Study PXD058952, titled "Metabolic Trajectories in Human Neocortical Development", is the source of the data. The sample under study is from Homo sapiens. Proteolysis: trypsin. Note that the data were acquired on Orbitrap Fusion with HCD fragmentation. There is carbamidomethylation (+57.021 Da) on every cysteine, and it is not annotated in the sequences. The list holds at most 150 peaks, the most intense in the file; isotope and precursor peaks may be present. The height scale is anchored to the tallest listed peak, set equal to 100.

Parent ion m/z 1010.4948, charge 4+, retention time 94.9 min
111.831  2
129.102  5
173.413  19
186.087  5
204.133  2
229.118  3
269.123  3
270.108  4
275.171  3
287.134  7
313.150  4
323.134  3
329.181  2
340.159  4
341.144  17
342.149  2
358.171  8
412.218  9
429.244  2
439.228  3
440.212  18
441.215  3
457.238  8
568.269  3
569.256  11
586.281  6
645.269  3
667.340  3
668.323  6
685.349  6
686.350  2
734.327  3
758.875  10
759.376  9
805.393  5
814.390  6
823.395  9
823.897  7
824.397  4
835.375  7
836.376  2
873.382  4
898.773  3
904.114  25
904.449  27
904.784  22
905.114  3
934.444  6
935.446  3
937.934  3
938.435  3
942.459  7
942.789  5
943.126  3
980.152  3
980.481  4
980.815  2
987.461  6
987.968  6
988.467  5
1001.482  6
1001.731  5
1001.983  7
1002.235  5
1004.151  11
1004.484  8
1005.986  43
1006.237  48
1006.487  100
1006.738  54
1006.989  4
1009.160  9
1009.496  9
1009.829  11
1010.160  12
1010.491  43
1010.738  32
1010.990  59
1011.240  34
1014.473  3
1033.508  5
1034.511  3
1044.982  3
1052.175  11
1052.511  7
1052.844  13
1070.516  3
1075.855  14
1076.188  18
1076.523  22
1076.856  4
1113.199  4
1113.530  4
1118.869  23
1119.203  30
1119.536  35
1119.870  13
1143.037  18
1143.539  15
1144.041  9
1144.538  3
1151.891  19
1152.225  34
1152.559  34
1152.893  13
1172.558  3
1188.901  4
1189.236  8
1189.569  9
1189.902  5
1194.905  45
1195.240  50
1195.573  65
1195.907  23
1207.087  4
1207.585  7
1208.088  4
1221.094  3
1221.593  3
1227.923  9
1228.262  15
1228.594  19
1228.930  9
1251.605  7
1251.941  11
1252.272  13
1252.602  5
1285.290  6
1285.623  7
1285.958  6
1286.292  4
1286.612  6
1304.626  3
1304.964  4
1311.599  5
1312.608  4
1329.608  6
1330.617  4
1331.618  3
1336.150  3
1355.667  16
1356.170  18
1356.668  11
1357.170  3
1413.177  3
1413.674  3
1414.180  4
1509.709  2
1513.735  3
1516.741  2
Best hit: QGTAVEVEAESLDPTVKPVDVGGDEPEEKVVTSENEAGK 99%
Molecular formula: C170H276N44O69; Calculated monoisotopic mass: 4037.9441 Da; Mass error: +1.5 ppm; Matched intensity: 88%; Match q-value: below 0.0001; Source protein: Nuclear autoantigenic sperm protein (NASP, P49321); Measured neutral mass: 4037.950 Da
Peak assignments: y_1-H2O 129.10, b_2 186.09, y_2 204.13, VE internal 229.12, b_3-H2O 269.12, b_3-NH3 270.11, y_3 275.17, b_3 287.13, GTAV internal 329.18, b_4-H2O 340.16, b_4-NH3 341.14, b_4-NH3 M+1 342.15, b_4 358.17, a_5 429.24, b_5-H2O 439.23, b_5-NH3 440.21, b_5-NH3 M+1 441.22, b_5 457.24, b_6-H2O 568.27, b_6-NH3 569.26, b_6 586.28, b_7-H2O 667.34, b_7-NH3 668.32, b_7 685.35, b_7 M+1 686.35, y_7 734.33, y_14++ 758.88, y_14++ M+1 759.38, b_8 814.39, y_15++ 823.40, y_15++ M+1 823.90, y_15++ M+2 824.40, y_8 835.38, y_8 M+1 836.38, y_26+++ 904.11, y_26+++ M+1 904.45, y_26+++ M+2 904.78, y_26+++ M+3 905.11, y_9 934.44, y_9 M+1 935.45, y_18++ 937.93, y_18++ M+1 938.44, y_27+++ 942.46, y_27+++ M+1 942.79, y_27+++ M+2 943.13, y_28+++ 980.15, y_28+++ M+1 980.48, y_28+++ M+2 980.82, y_19++ 987.46, y_19++ M+1 987.97, y_19++ M+2 988.47, prec-H2O++++ 1005.99, prec-NH3++++ 1006.24, prec-NH3++++ M+1 1006.49, prec-NH3++++ M+2 1006.74, prec-NH3++++ M+3 1006.99, prec++++ 1010.49, prec++++ M+1 1010.74, prec++++ M+2 1010.99, prec++++ M+3 1011.24, b_10 1014.47, y_10 1033.51, y_10 M+1 1034.51, y_20++ 1044.98, y_30+++ 1052.18, y_30+++ M+1 1052.51, y_30+++ M+2 1052.84, y_31+++ 1075.86, y_31+++ M+1 1076.19, y_31+++ M+2 1076.52, y_31+++ M+3 1076.86, y_32+++ 1118.87, y_32+++ M+1 1119.20, y_32+++ M+2 1119.54, y_32+++ M+3 1119.87, y_22++ 1143.04, y_22++ M+1 1143.54, y_22++ M+2 1144.04, y_22++ M+3 1144.54, y_33+++ 1151.89, y_33+++ M+1 1152.23, y_33+++ M+2 1152.56, y_33+++ M+3 1152.89, y_34+++ 1194.91, y_34+++ M+1 1195.24, y_34+++ M+2 1195.57, y_34+++ M+3 1195.91, y_23++ 1207.09, y_23++ M+1 1207.59, y_23++ M+2 1208.09, y_35+++ 1227.92, y_35+++ M+1 1228.26, y_35+++ M+2 1228.59, y_35+++ M+3 1228.93, y_36+++ 1251.61, y_36+++ M+1 1251.94, y_36+++ M+2 1252.27, y_36+++ M+3 1252.60, y_37+++ 1285.29, y_37+++ M+1 1285.62, y_37+++ M+2 1285.96, y_37+++ M+3 1286.29, b_13-H2O 1311.60, b_13-H2O M+1 1312.61, b_13 1329.61, b_13 M+1 1330.62, b_13 M+2 1331.62, y_26++ 1355.67, y_26++ M+1 1356.17, y_26++ M+2 1356.67, y_26++ M+3 1357.17, y_27++ 1413.18, y_27++ M+1 1413.67, y_27++ M+2 1414.18, b_15-H2O 1509.71, y_14 1516.74